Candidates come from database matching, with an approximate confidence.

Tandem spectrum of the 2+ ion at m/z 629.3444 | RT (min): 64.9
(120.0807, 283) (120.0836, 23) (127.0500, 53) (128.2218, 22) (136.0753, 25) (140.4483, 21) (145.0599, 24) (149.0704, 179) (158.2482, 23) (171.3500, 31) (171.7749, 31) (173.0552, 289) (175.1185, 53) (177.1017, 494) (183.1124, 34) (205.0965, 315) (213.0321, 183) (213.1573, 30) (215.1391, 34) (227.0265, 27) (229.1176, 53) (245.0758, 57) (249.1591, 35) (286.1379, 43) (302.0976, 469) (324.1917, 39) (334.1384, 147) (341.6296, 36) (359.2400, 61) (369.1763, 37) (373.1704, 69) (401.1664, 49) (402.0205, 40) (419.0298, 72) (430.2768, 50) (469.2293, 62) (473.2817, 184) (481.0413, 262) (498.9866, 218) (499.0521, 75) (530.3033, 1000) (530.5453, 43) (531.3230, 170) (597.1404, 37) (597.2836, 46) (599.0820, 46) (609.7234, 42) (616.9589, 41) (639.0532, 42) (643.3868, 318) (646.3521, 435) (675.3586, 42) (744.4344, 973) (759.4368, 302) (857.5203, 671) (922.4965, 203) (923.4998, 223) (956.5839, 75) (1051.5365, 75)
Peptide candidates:
  GDEVLTLGGIAGR | 99%
PTMs: none
Molecular formula: C53H92N16O19
Mass error: +1.4 ppm
Bond coverage: 8 of 12
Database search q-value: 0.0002
Protein's organism: Candidatus Thiodictyon
Order not fixed by the main ion series: G1-D2, G9-G12
Ions assigned:
  145.0599 a2+
  173.0552 b2+
  175.1185 y1+
  213.1573 int. VL
  215.1391 int. LT
  229.1176 int. EV
  245.0758 int. DE
  302.0976 b3+
  373.1704 a4+
  401.1664 b4+
  473.2817 y5+
  530.3033 y6+
  597.2836 b6-H2O+
  643.3868 y7+
  744.4344 y8+
  857.5203 y9+
  956.5839 y10+
Apparently also in the isolation window: GFEYLDTAAIR (2+, m/z 628.32): b2+ 205.0965, b3+ 334.1384, y3+ 359.2400, y4+ 430.2768, y5+ 531.3230, y6+ 646.3521, y7+ 759.4368, y8+ 922.4965, y9+ 1051.5365

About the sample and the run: Sample from Candidatus Thiodictyon syntrophicum str. Cad16. The digesting enzyme was trypsin. Data were collected with HCD fragmentation on Q Exactive.